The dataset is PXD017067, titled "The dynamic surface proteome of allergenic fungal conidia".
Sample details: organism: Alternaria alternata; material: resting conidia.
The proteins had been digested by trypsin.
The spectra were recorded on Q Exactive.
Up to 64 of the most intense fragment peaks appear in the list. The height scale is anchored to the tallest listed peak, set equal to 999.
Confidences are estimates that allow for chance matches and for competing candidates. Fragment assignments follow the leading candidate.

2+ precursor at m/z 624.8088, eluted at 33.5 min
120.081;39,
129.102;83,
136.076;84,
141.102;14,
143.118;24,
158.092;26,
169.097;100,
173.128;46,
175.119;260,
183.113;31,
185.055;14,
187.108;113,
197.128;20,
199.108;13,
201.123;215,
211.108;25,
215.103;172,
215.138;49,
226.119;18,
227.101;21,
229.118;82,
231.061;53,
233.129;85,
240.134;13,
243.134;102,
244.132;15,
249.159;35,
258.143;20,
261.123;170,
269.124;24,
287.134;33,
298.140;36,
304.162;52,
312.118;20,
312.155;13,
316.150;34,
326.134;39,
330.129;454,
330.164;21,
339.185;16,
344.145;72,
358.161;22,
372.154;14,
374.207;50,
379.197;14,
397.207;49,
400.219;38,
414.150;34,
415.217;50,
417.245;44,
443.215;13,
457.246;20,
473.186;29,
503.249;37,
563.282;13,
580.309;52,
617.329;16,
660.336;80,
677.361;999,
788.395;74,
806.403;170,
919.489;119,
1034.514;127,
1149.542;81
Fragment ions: 136.076 Y immonium; 158.092 y1-NH3; 175.119 y1; 187.108 a2; 199.108 int EP-CO; 201.123 int DL-CO; 215.103 b2; 215.138 int LE-CO; 227.101 int EP; 229.118 int DL; 231.061 int DD; 233.129 int PY-CO; 243.134 int LE; 261.123 int PY; 287.134 y2-NH3; 304.162 y2; 312.118 b3-H2O; 330.129 b3; 339.185 y5^2; 344.145 int DDL; 358.161 int DLE; 374.207 int PYI; 400.219 y3-NH3; 415.217 a4; 417.245 y3; 443.215 b4; 473.186 int DDLE; 503.249 int LEPY; 563.282 y4-NH3; 580.309 y4; 660.336 y5-NH3; 677.361 y5; 788.395 y6-H2O; 806.403 y6; 919.489 y7; 1034.514 y8; 1149.542 y9
Match: VDDLEPYIER
Certainty: firm, 99%
Modified residues: none
Formula: C55H85N13O20
Precursor mass error: -0.3 ppm
Share of listed intensity explained: 83%
Backbone bonds with an ion: 9 of 9
Measured neutral mass: 1247.603 Da
Order not fixed by the main ion series: none